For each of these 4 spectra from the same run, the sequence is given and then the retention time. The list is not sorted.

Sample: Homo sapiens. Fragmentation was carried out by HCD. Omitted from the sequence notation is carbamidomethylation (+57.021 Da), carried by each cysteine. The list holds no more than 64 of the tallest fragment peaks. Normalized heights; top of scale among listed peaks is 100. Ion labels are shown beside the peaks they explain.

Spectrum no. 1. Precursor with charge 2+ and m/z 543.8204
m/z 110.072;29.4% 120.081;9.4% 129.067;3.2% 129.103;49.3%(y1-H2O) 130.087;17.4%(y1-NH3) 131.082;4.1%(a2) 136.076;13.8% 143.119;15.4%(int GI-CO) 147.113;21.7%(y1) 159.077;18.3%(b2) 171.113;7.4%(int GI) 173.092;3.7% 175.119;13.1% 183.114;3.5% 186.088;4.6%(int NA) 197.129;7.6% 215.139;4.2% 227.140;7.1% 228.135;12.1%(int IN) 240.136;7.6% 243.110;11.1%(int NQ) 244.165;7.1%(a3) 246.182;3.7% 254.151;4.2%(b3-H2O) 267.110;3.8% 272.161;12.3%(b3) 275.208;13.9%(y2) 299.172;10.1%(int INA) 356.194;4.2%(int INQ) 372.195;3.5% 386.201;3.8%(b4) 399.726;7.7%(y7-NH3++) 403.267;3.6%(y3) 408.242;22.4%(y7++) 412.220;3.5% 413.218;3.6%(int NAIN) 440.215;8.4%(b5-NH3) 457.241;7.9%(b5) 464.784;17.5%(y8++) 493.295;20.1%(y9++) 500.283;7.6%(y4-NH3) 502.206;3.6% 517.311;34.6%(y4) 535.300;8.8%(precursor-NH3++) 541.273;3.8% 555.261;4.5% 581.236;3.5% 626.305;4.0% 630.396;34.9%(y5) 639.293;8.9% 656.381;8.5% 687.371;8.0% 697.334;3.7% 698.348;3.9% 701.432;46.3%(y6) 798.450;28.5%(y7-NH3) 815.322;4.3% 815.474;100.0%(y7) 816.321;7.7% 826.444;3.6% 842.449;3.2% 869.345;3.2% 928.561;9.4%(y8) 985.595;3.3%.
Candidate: TGINAINQKK [99%]
Elution time: 26.4 minutes

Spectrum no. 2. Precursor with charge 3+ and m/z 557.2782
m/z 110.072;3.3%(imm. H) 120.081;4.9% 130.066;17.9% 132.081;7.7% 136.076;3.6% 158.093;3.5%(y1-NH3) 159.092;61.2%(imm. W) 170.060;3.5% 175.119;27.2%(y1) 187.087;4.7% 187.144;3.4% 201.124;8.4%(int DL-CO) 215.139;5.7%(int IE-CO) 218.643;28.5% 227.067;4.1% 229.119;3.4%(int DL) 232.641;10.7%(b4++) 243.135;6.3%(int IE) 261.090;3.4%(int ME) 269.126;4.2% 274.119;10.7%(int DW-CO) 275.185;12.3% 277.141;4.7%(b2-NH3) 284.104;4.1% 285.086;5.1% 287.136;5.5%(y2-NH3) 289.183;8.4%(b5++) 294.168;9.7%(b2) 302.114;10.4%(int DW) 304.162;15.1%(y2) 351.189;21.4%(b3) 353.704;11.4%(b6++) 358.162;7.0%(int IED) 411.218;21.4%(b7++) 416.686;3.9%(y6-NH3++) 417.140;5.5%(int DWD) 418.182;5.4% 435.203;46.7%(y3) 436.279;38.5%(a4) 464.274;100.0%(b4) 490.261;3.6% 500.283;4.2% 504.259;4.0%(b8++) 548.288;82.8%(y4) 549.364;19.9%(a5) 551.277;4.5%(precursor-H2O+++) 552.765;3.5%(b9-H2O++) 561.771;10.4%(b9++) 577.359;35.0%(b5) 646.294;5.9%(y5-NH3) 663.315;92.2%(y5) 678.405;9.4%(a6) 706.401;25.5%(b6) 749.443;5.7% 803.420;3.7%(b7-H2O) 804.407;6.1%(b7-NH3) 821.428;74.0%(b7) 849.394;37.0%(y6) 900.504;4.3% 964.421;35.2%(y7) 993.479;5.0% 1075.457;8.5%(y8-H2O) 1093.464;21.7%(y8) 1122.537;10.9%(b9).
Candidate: RHGIIEDWDLMER [99%]
Elution time: 44.9 minutes

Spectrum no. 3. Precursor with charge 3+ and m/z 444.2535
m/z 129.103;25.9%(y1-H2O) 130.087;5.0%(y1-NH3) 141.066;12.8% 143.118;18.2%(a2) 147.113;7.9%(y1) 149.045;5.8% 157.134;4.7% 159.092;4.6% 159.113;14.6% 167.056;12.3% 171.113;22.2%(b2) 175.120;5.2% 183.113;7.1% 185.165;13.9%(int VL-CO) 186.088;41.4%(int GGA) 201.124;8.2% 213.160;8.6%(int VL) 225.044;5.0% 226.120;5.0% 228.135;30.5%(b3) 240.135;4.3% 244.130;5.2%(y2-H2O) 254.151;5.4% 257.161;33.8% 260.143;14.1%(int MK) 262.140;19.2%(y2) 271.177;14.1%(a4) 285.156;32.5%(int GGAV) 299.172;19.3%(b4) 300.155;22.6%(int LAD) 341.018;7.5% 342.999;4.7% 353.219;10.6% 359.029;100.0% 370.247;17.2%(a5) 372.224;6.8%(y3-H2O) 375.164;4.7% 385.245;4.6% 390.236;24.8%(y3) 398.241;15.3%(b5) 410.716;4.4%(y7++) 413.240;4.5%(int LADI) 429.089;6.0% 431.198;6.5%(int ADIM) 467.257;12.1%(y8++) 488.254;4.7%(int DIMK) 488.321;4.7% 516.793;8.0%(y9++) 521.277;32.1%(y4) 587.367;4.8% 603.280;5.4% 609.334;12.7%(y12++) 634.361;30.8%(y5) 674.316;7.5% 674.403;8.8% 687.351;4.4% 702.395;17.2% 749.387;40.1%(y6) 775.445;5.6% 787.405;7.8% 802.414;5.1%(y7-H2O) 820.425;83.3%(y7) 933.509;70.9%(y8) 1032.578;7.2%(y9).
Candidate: LGGAVLADIMKDK [99%]
Elution time: 45.9 minutes

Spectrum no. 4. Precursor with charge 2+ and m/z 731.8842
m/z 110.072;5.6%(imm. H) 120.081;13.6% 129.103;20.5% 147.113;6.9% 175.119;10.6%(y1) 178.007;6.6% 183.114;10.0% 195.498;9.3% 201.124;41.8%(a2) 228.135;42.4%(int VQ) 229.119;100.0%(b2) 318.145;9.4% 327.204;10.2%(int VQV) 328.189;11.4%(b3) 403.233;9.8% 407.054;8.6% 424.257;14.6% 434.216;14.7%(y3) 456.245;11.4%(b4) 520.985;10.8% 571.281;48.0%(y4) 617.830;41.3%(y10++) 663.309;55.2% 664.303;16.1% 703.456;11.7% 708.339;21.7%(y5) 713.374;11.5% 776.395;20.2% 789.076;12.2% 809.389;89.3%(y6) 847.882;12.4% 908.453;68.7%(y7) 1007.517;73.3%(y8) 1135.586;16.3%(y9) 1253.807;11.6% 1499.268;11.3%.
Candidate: VEVQVVTHHMQR [99%]
Elution time: 26.6 minutes